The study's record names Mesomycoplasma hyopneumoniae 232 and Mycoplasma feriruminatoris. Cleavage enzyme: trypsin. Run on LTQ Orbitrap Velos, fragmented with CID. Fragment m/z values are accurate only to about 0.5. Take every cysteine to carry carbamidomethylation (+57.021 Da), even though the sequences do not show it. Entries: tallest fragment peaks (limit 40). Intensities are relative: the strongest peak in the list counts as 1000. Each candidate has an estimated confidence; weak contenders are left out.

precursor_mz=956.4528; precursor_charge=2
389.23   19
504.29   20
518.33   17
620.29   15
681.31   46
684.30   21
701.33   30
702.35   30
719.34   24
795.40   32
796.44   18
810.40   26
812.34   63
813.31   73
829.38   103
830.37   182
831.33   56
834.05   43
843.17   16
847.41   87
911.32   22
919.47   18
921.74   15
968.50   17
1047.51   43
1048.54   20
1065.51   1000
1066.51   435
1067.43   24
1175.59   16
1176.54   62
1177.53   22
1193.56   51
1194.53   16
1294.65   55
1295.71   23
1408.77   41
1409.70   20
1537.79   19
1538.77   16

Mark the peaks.
389.23 y3, 504.29 b4, 518.33 y4, 681.31 y5, 701.33 b6-H2O, 719.34 b6, 810.40 y6, 829.38 b7-H2O, 830.37 b7-NH3, 831.33 b7-NH3 13C, 834.05 y14-H2O^2+, 847.41 b7, 911.32 y7, 1047.51 y9-H2O, 1065.51 y9, 1066.51 y9 13C, 1175.59 y10-H2O, 1176.54 y10-NH3, 1177.53 y10-NH3 13C, 1193.56 y10, 1194.53 y10 13C, 1294.65 y11, 1295.71 y11 13C, 1408.77 y12, 1409.70 y12 13C

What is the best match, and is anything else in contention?
LNFENTQPGTEYEIEK (confidence 0.99)

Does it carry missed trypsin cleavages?
Missed sites: 0.

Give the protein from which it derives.
DUF1410 domain-containing protein (mhp447, Q600K8, Mesomycoplasma hyopneumoniae), residues 1105 to 1120.

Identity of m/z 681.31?
m/z 681.31 represents y5, namely the last 5 residues (YEIEK), charge 1+.

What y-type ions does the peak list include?
y3, y4, y5, y6, y7, y9, y10, y11 and y12.